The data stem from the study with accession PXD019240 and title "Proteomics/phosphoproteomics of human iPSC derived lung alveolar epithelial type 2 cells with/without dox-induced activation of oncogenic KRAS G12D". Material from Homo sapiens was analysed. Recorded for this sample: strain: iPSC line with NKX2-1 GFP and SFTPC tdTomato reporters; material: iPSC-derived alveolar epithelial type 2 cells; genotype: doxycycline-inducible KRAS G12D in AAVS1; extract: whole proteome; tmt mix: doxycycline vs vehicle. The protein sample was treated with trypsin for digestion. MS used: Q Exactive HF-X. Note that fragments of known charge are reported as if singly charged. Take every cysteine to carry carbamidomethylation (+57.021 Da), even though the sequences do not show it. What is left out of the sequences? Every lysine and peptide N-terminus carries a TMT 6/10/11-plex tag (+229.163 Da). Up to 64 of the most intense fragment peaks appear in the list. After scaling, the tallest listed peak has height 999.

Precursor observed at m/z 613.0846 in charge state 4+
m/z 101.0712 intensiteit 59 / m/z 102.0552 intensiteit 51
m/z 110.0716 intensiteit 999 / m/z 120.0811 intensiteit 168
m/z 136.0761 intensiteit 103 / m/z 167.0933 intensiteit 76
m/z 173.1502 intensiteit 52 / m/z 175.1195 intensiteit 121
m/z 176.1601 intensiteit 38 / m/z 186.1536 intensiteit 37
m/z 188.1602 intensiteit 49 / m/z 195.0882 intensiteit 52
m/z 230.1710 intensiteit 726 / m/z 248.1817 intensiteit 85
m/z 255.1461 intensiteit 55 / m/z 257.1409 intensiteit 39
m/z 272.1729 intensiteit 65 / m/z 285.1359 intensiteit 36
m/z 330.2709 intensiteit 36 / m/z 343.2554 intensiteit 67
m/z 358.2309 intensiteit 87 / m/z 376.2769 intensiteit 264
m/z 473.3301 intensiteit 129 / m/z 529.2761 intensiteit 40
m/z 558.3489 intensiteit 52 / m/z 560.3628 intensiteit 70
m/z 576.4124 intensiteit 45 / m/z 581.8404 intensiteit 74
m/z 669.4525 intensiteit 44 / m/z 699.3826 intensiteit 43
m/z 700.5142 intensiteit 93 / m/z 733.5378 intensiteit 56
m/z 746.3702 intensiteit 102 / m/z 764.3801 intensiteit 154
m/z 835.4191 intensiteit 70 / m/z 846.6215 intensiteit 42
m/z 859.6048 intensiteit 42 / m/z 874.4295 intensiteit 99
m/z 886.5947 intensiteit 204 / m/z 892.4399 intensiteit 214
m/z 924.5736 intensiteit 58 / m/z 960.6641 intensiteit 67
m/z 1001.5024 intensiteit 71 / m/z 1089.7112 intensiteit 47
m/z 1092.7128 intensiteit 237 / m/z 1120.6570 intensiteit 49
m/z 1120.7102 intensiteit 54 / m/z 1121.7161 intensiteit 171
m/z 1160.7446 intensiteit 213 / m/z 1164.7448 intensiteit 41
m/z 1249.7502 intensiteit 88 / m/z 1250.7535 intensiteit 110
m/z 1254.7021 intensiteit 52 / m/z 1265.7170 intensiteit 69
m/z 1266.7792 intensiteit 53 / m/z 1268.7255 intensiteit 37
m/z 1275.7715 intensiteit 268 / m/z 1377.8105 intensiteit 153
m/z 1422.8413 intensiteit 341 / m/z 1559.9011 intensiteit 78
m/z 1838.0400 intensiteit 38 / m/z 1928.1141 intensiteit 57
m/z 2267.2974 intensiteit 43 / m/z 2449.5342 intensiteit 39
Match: LKWPHEQVCNGLEQPR (very high)
Explained intensity: 44%
Bond coverage: 10 of 15
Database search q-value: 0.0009
Protein: Amyloid-beta A4 precursor protein-binding family A member 2 (APBA2, Q99767)
Measured neutral mass: 2448.309 Da
Order not fixed by the main ion series: P4-H5, V8-N10, G11-L12, E13-Q14
What each peak is: Imm-Q 101.07; Imm-E 102.06; Imm-H 110.07; y1 175.12; tag ion 230.17; y2-NH3 255.15; y2 272.17; b1 343.26; y4 529.28; y6 699.38; b2 700.51; b3 886.59; a5 1092.71; b5 1120.71; b6 1249.75; b6 iso1 1250.75; b7 1377.81